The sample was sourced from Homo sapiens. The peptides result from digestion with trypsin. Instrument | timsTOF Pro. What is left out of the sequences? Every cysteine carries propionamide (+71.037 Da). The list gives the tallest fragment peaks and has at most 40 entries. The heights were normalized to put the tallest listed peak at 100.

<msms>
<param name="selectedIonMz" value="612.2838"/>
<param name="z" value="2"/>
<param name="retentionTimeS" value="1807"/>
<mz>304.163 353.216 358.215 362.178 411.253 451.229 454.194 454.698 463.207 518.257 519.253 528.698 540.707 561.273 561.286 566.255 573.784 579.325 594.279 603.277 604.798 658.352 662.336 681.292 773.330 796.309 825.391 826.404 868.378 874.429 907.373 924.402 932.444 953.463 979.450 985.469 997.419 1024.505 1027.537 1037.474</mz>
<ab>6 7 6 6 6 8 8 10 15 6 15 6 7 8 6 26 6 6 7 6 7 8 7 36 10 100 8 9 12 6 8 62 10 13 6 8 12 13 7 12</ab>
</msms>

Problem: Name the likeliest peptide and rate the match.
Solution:
1) GELKDDDFER | 0.99

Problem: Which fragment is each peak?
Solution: 796.309 y6; 924.402 y7; 681.292 y5; 566.255 y4; 519.253 y8 2+; 1037.474 y8; 773.330 b7; 451.229 y3; 907.373 y7-NH3; 454.194 y7-NH3 2+; 603.277 precursor-H2O 2+; 304.163 y2

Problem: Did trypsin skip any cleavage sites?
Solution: missed=1; after K4.

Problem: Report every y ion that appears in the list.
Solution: y2, y3, y4, y5, y6, y7 and y8.